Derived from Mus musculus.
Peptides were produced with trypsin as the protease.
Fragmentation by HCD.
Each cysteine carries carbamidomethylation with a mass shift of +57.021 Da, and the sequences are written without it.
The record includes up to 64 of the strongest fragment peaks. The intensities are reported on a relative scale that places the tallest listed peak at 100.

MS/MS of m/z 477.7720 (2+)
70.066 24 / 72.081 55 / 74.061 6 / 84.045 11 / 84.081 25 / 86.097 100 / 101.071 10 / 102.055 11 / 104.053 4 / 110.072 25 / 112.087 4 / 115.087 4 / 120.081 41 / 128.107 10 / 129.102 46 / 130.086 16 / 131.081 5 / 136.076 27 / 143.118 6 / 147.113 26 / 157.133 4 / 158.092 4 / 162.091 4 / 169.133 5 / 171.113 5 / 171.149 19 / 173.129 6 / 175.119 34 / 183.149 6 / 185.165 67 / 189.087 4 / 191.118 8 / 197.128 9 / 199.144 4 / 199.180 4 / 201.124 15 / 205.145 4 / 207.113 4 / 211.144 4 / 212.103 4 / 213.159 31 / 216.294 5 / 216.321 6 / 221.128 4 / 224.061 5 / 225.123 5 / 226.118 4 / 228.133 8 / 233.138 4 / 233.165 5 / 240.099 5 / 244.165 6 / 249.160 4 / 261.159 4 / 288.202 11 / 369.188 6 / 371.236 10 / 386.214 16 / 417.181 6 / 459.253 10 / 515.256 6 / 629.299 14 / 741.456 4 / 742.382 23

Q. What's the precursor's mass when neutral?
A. 953.529 Da; that is (m/z − 1.00728) times 2.

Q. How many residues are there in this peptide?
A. Residue count: 8.

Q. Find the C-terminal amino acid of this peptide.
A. Arginine, written R.

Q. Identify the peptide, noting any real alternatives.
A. LVINEPNR [0.98]

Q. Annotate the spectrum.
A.
ion	m/z
P immonium	70.066
V immonium	72.081
E-H2O immonium	84.045
L/I immonium	86.097
E immonium	102.055
R-NH3 immonium	112.087
y1-NH3	158.092
y1	175.119
a2	185.165
internal PN	212.103
b2	213.159
internal IN	228.133
y3-NH3	369.188
y3	386.214
y4	515.256
y5	629.299
y6	742.382

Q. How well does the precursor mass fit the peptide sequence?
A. 0.0 ppm, based on a calculated m/z of 477.7720.

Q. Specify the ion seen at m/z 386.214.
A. Assignment for m/z 386.214: y3, i.e. the last 3 residues (PNR), charge 1+.

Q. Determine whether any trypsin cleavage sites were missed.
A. Missed cleavages: none.